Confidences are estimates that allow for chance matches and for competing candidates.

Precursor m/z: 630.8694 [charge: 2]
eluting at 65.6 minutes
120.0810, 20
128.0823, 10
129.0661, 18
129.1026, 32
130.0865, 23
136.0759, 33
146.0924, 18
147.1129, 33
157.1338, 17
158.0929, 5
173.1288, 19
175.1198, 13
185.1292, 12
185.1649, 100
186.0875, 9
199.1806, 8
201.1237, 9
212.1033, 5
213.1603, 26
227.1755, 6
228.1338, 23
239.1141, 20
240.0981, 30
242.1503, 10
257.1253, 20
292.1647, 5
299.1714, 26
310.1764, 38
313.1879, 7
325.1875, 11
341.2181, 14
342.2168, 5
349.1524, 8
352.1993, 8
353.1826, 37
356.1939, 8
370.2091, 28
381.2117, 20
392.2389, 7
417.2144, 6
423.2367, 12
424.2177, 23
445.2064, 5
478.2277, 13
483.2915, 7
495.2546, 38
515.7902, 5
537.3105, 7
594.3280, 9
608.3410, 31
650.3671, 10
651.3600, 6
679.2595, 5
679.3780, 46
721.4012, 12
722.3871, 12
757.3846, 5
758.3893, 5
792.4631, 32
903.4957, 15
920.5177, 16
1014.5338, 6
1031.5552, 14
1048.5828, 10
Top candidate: LVQQLALNAYK
Confidence: near certain, 99%
PTMs: none
Formula: C58H97N15O16
Theoretical neutral mass: 1259.7238 Da
Precursor error: +0.4 ppm
Share of listed intensity explained: 65%
Cleavages seen: 9 of 10
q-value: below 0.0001
Protein: DNA polymerase III subunit gamma/tau (dnaX, B4EU77)
Species: Proteus mirabilis
Stretches of unproven order: L1-V2
Explained peaks: a(2) = 185.1649 | y(6) = 679.3780 | y(2) = 310.1764 | y(4) = 495.2546 | Y immonium = 136.0759 | y(1) = 147.1129 | y(7) = 792.4631 | y(1)-H2O = 129.1026 | y(5) = 608.3410 | int(QQL) = 370.2091 | int(ALN) = 299.1714 | b(2) = 213.1603 | int(VQ) = 228.1338 | y(1)-NH3 = 130.0865 | int(QQ) = 257.1253 | y(3) = 381.2117 | int(LA-CO) = 157.1338 | y(8) = 920.5177 | y(8)-NH3 = 903.4957 | b(3) = 341.2181 | y(9)-NH3 = 1031.5552 | y(4)-NH3 = 478.2277 | int(LA) = 185.1292 | y(9) = 1048.5828 | int(QL) = 242.1503 | int(NA) = 186.0875 | int(NAY) = 349.1524 | int(VQQ) = 356.1939 | int(QLA) = 313.1879 | y(2)-H2O = 292.1647 | int(NA-CO) = 158.0929

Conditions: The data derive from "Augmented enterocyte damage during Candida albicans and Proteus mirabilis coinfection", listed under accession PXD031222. Organisms in this study: Candida albicans and Proteus mirabilis HI4320. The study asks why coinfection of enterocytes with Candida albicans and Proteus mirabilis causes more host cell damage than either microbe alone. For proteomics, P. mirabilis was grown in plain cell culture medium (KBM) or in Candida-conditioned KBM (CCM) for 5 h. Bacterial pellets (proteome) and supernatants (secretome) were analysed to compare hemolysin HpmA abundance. Protein digestion was performed with trypsin. Mass spectrometer used: Q Exactive HF.